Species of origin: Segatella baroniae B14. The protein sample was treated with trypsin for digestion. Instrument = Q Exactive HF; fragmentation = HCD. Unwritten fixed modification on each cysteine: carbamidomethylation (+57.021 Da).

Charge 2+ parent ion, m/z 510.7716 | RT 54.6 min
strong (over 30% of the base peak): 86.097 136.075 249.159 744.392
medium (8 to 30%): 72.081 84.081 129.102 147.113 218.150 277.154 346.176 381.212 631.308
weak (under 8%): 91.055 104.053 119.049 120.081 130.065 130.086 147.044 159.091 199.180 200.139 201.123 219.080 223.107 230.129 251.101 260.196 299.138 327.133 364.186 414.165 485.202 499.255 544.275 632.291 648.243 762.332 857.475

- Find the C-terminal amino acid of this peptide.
  The residue is lysine (K).

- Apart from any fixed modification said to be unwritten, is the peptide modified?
  Modifications to report: none.

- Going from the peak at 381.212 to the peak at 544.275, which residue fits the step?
  Observed 163.063, residue mass 163.063, matched to tyrosine (Y).

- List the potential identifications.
  YIISYYAK
ID confidence: 99%

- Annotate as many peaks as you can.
  immonium Y at 136.075, a(2) at 249.159, immonium L/I at 86.097, y(6) at 744.392, y(5) at 631.308, y(3) at 381.212, b(2) at 277.154, y(1) at 147.113, y(2) at 218.150, y(1)-H2O at 129.102, immonium K-NH3 at 84.081, SYY internal at 414.165, y(1)-NH3 at 130.086, y(4) at 544.275, y(3)-NH3 at 364.186, SYYA internal at 485.202, y(7) at 857.475, SY internal at 251.101, y(2)-NH3 at 201.123, YY-CO internal at 299.138, y(2)-H2O at 200.139, YY internal at 327.133, SY-CO internal at 223.107

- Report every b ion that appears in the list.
  b2.